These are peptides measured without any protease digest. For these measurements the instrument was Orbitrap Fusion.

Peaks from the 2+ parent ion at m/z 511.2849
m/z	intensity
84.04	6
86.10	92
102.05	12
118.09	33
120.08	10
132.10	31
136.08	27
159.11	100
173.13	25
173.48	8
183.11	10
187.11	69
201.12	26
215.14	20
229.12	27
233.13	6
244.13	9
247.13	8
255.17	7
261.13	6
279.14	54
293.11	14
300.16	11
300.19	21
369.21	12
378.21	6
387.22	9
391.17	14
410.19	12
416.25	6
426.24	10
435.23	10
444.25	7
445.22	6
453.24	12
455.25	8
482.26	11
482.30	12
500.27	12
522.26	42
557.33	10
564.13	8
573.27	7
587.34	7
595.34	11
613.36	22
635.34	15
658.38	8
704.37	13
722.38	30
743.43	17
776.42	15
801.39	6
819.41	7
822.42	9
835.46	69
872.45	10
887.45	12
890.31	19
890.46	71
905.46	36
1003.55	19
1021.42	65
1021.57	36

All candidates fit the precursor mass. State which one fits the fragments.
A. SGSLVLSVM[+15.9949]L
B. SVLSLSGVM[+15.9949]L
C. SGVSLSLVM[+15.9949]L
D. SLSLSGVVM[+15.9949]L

The answer is B, SVLSLSGVM[+15.9949]L. Match counts for b and y ions: 7 for A, 14 for B, 7 for C and 6 for D.

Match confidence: almost certain
Annotation: 86.10 = Imm-L/I; 132.10 = y1; 159.11 = a2; 173.13 = LS-CO internal; 183.11 = LS-H2O internal; 187.11 = b2; 201.12 = LS internal; 215.14 = y2-CH4SO; 244.13 = SGV internal; 261.13 = y2-H2O; 279.14 = y2; 300.19 = b3; 369.21 = b4-H2O; 378.21 = y3; 387.22 = b4; 391.17 = SGVM[+15.9949] internal; 435.23 = y4; 482.30 = b5-H2O; 522.26 = y5; 587.34 = b6; 635.34 = y6; 658.38 = y7-CH4SO; 704.37 = y7-H2O; 722.38 = y7; 743.43 = b8; 835.46 = y8; 872.45 = b9-H2O; 890.46 = b9; 1021.57 = precursor